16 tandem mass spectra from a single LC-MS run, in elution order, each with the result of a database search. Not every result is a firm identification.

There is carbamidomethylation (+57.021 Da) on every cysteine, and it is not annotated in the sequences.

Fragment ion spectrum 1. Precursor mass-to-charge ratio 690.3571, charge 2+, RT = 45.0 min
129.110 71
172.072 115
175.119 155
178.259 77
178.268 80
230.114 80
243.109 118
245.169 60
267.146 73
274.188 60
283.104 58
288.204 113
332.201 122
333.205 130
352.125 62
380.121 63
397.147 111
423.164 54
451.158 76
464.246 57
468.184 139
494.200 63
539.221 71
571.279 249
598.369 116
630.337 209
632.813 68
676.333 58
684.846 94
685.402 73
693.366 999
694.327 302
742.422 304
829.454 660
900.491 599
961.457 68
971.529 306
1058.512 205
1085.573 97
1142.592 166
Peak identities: none
Peptide call: no reliable match

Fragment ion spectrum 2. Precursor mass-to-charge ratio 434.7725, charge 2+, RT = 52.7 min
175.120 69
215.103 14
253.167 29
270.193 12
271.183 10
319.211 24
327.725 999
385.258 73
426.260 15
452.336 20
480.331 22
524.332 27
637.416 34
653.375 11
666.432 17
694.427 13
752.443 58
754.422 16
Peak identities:
  175.120 y1
  327.725 y5++
  215.103 b2
  694.427 b6
  270.193 y2-H2O
  637.416 y5-NH3
  319.211 y5-NH3++
  752.443 y6-NH3
  666.432 a6
  426.260 prec-NH3++
  480.331 internal PLRI
Peptide call: VDPLRIR
Est. probability: 35%

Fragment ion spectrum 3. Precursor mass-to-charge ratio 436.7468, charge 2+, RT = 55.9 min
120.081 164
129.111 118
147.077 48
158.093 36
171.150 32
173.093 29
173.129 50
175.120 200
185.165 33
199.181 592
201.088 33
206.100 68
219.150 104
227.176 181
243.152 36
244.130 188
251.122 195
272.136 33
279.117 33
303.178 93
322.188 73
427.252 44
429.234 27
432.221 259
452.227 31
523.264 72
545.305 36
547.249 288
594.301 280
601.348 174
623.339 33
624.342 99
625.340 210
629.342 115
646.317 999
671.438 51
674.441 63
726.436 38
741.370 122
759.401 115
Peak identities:
  175.120 y1
  303.178 y3
  432.221 y4
  547.249 y5
  646.317 y6
  759.401 y7
  227.176 b2
  158.093 y1-NH3
  623.339 b6-H2O
  199.181 a2
  173.093 internal EA-CO
  201.088 internal EA
Peptide call: LIVDEAGR
Est. probability: 98%

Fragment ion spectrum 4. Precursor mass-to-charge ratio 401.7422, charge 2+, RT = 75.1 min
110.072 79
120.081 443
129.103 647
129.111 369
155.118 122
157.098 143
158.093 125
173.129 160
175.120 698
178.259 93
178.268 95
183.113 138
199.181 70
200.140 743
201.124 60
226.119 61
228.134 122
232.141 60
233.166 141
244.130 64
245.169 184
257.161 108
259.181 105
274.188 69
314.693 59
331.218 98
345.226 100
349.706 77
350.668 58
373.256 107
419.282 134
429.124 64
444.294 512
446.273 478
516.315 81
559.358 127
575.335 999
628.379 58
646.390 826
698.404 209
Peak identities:
  175.120 y1
  232.141 y2
  345.226 y3
  446.273 y4
  559.358 y5
  646.390 y6
  157.098 b2
  244.130 b3
  158.093 y1-NH3
  314.693 y6-H2O++
  226.119 b3-H2O
  129.103 a2
Peptide call: GVSLTLGR
Est. probability: 95%

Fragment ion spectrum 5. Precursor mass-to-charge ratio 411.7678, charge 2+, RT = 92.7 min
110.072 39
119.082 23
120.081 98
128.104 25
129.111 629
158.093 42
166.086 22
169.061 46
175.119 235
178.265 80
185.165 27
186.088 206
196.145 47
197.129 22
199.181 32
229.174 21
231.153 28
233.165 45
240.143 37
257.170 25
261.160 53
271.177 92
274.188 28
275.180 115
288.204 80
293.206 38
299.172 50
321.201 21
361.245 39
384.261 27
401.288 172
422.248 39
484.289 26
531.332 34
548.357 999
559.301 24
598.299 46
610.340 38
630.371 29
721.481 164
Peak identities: none
Peptide call: no peptide assigned

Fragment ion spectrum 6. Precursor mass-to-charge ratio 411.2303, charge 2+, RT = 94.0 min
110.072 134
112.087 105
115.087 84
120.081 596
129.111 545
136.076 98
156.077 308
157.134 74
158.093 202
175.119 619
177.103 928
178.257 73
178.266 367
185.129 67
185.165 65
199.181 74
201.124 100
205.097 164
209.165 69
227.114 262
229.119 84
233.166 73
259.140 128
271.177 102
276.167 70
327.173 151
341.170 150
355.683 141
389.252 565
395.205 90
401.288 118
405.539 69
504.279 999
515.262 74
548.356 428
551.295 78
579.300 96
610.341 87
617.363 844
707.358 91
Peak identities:
  175.119 y1
  276.167 y2
  389.252 y3
  504.279 y4
  617.363 y5
  205.097 b2
  158.093 y1-NH3
  259.140 y2-NH3
  177.103 a2
  201.124 internal ID-CO
  229.119 internal ID
  112.087 imm R-NH3
  120.081 imm F
Peptide call: GFIDITR
Est. probability: 90%

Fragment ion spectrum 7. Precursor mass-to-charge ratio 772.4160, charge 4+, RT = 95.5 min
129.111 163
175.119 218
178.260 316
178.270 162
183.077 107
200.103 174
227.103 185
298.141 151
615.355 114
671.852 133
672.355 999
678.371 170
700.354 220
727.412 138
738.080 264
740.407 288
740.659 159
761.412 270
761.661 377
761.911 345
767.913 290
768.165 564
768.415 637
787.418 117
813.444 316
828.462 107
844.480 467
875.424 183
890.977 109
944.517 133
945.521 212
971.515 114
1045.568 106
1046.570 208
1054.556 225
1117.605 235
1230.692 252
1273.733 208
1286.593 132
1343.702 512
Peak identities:
  175.119 y1
  727.412 y7
  828.462 y8
  1054.556 y10
  844.480 y16++
  615.355 y17+++
  738.080 y21+++
  813.444 y23+++
  875.424 b7
  700.354 b12++
  678.371 b18+++
  787.418 b21+++
  971.515 b27+++
  767.913 prec-H2O++++
  768.165 prec-NH3++++
  298.141 internal EPA
  768.415 prec-NH3++++ iso1
Peptide call: ESLYRPEPAAERPIAVPRPETPPVSTAR
Est. probability: 90%

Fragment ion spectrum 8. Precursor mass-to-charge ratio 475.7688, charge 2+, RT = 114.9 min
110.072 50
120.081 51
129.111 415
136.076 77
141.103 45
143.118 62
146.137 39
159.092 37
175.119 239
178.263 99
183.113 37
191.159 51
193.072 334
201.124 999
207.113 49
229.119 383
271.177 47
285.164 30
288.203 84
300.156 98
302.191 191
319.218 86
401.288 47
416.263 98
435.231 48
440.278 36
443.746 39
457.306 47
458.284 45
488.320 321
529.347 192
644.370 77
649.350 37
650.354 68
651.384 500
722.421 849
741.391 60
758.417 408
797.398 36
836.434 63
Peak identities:
  175.119 y1
  288.203 y2
  401.288 y3
  488.320 y4
  651.384 y5
  722.421 y6
  229.119 b2
  300.156 b3
  271.177 y2-NH3
  758.417 b7-H2O
  201.124 a2
  136.076 imm Y
Peptide call: DLAYSIIR
Est. probability: 98%

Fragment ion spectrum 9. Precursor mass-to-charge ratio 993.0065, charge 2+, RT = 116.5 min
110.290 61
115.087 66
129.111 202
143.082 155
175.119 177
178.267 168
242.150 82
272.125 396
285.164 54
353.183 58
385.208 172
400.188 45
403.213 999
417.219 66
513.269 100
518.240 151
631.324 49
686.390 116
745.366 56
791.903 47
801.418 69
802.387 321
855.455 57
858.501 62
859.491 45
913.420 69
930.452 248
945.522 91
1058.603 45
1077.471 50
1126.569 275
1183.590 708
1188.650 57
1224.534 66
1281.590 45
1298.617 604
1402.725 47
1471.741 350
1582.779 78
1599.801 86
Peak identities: none
Peptide call: none found

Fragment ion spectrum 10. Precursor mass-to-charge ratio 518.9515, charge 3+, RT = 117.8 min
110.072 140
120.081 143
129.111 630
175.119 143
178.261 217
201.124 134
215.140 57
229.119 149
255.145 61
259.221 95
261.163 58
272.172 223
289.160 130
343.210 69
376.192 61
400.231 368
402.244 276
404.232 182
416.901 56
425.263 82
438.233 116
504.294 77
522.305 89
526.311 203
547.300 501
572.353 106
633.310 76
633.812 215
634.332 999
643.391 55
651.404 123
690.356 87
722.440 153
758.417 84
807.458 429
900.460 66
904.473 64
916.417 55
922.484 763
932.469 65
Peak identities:
  175.119 y1
  289.160 y2
  402.244 y3
  572.353 y5
  643.391 y6
  758.417 y7
  522.305 b5
  504.294 b5-H2O
  110.072 imm H
  120.081 imm F
Peptide call: HIATVFQDAGLLNR
Est. probability: 95%

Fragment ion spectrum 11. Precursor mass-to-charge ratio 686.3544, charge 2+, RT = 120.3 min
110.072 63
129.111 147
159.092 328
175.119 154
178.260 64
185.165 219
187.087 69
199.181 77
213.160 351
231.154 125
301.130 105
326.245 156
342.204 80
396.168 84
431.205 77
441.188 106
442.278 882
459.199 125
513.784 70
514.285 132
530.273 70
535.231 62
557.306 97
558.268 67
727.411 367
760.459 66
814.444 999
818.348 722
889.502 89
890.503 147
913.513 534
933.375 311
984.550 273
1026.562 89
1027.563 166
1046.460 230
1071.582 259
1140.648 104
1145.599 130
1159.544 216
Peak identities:
  175.119 y1
  442.278 y4
  557.306 y5
  727.411 y7
  814.444 y8
  913.513 y9
  984.550 y10
  1071.582 y11
  301.130 b3
  459.199 b5
  558.268 b6
  441.188 b5-H2O
  431.205 a5
  530.273 a6
  159.092 imm W
Peptide call: GGWSAVSGLDPAVR
Est. probability: 99%

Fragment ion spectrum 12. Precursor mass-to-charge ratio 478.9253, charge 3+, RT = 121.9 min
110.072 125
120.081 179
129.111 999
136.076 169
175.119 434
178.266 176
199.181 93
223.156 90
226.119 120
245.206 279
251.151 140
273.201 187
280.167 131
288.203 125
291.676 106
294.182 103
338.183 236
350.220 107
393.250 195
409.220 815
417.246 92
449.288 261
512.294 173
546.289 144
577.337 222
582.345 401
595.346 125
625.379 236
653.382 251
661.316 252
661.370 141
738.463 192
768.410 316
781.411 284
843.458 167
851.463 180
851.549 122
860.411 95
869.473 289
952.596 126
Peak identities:
  175.119 y1
  417.246 y3
  546.289 y4
  661.316 y5
  251.151 b2
  350.220 b3
  449.288 b4
  661.370 b6
  223.156 a2
  110.072 imm H
Peptide call: HIVVPDLDELER
Est. probability: 99%

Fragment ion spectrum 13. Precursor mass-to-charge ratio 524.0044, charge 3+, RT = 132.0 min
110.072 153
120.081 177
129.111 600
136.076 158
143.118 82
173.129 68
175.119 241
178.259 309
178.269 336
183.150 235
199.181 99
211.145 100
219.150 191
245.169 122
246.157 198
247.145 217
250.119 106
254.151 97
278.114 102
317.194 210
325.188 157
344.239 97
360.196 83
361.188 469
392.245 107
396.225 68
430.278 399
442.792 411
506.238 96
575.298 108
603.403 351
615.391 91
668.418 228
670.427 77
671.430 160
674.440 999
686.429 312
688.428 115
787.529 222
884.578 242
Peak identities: none
Peptide call: no confident match

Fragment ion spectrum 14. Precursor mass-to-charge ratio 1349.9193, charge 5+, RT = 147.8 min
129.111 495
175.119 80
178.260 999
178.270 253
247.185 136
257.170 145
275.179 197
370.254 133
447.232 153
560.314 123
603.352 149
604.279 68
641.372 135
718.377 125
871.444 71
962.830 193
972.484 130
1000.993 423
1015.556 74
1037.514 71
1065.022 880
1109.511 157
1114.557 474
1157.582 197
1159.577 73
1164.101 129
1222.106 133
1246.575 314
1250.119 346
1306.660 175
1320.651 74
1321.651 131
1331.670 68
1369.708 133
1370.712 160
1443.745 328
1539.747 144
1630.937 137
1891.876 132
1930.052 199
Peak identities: none
Peptide call: unknown

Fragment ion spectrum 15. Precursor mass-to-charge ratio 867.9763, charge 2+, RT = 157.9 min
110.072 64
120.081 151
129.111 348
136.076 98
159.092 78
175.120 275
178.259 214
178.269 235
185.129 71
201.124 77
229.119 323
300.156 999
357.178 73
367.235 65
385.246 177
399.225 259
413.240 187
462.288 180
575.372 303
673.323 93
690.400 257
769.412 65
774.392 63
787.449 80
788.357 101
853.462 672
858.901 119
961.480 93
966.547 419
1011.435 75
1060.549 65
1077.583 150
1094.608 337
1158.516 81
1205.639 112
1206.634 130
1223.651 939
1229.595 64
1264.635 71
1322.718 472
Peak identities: none
Peptide call: no reliable match

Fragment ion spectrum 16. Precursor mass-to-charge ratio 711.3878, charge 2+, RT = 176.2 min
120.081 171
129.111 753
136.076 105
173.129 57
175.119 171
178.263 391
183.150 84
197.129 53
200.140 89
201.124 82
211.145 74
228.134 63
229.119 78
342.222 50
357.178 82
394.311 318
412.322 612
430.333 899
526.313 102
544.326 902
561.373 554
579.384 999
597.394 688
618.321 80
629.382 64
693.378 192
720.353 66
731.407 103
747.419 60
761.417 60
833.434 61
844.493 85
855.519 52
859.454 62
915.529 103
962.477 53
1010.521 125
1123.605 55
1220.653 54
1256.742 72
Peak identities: none
Peptide call: no peptide assigned

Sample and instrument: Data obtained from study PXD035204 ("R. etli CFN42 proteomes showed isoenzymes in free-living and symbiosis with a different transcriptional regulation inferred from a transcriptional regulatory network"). The sample comes from Rhizobium etli CFN 42. Conditions of this sample: strain: CFN42; material: free-living cells; setting: free-living culture; time: 6 h growth; medium: minimal medium with ammonium chloride and succinate. The peptides result from digestion with trypsin. Peptides were fragmented with HCD and the spectra were recorded on LTQ.